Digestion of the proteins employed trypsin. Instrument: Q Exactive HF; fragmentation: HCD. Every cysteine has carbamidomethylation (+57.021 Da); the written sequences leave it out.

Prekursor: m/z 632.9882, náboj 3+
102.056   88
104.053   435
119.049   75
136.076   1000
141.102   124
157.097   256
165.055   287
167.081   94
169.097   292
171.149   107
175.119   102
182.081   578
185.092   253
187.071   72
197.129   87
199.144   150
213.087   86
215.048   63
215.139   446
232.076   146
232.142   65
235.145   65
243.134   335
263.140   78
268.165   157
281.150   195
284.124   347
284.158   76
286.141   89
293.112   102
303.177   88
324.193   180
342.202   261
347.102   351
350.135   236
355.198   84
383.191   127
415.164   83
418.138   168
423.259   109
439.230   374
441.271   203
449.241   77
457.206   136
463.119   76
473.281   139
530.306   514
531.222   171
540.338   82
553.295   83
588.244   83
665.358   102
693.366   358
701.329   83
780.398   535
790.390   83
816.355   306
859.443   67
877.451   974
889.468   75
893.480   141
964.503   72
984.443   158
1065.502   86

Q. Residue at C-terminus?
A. Arginine, symbol R.

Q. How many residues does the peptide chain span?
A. Length: 18 residues.

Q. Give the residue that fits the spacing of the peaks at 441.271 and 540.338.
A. The two peaks differ by 99.067; this matches valine (V), residue mass 99.068.

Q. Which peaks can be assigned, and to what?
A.
- 175.119: y1 +R
- 232.142: y2 +G
- 303.177: y3 +A
- 473.281: y5 +GL
- 530.306: y6 +G
- 693.366: y7 +Y
- 780.398: y8 +S
- 877.451: y9 +P
- 439.230: y9^2
- 1065.502: y11 +GM
- 243.134: b2 +EI
- 342.202: b3 +V
- 441.271: b4 +V
- 540.338: b5 +V
- 889.468: b8 +YEG
- 859.443: y9-H2O
- 324.193: b3-H2O
- 423.259: b4-H2O
- 102.056: a1
- 215.139: a2
- 157.097: int(PS-CO)
- 167.081: int(PS-H2O)
- 171.149: int(VV-CO)
- 185.092: int(PS)
- 187.071: int(EG)
- 199.144: int(VV)
- 235.145: int(VY-CO)
- 263.140: int(VY)
- 293.112: int(YE)
- 350.135: int(YEG)
- 415.164: int(EGMP)
- 104.053: Imm-M
- 136.076: Imm-Y

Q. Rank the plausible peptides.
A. EIVVVYEGMPSYGGLAGR, probability 99%